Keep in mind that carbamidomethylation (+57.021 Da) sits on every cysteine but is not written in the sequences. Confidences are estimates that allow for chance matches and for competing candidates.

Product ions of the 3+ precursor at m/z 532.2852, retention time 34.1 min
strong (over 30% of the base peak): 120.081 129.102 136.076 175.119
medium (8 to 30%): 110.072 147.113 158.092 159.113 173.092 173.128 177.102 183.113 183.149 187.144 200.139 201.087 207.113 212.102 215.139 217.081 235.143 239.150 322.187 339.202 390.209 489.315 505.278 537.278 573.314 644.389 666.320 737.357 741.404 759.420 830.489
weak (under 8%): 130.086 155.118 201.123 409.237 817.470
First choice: VRPYGVSVAEFTNR
Match probability: 0.99
Chemical formula: C71H111N21O21
Calculated monoisotopic mass: 1593.8263 Da
Explained intensity: 51%
Cleavages seen: 7 of 13
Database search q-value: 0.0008
Neutral mass: 1593.834 Da
Peak labels: b2-NH3^2 = 120.081; imm. Y = 136.076; y1-NH3 = 158.092; internal AE-CO = 173.092; y1 = 175.119; internal AE = 201.087; b2-NH3 = 239.150; y3 = 390.209; y4 = 537.278; b5 = 573.314; y5 = 666.320; y6 = 737.357; b7-H2O = 741.404; b7 = 759.420

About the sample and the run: Digestion was done with trypsin. MS2 fragmentation method: HCD.